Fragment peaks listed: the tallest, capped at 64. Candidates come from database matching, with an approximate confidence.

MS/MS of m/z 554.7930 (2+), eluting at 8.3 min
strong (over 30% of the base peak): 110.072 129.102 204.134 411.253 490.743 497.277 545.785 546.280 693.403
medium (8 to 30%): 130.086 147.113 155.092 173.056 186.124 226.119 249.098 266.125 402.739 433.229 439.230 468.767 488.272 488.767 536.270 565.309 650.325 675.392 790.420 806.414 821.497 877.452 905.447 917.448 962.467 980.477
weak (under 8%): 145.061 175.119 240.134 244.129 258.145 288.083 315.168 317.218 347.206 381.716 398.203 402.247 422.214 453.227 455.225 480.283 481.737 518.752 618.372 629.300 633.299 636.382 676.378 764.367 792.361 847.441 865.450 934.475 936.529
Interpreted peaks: 147.113 is y1 +K | 204.134 is y2 +G | 317.218 is y3 +L | 480.283 is y4 +Y | 636.382 is y5 +R | 693.403 is y6 +G | 347.206 is y6^2+ | 821.497 is y7 +K | 411.253 is y7^2+ | 936.529 is y8 +D | 468.767 is y8^2+ | 497.277 is y9^2+ +G | 173.056 is b2 +DG | 288.083 is b3 +D | 629.300 is b6 +KGR | 792.361 is b7 +Y | 905.447 is b8 +L | 453.227 is b8^2+ | 962.467 is b9 +G | 481.737 is b9^2+ | 129.102 is y1-H2O | 130.086 is y1-NH3 | 186.124 is y2-H2O | 676.378 is y6-NH3 | 402.739 is y7-NH3^2+ | 488.272 is y9-H2O^2+ | 488.767 is y9-NH3^2+ | 145.061 is a2 | 764.367 is a7 | 877.452 is a8 | 934.475 is a9 | 545.785 is parent-H2O^2+ | 546.280 is parent-NH3^2+ | 244.129 is int. DK
Candidates:
#1 DGDKGRYLGK: 99%
Modified residues: none; Molecular formula: C47H77N15O16; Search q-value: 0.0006

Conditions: Organism: Homo sapiens. Sample conditions: material: right atrium biopsy; clinical group: mitral valve regurgitation; fraction: 1. Protein cleavage by trypsin. Precursors were fragmented using HCD; instrument: Q Exactive.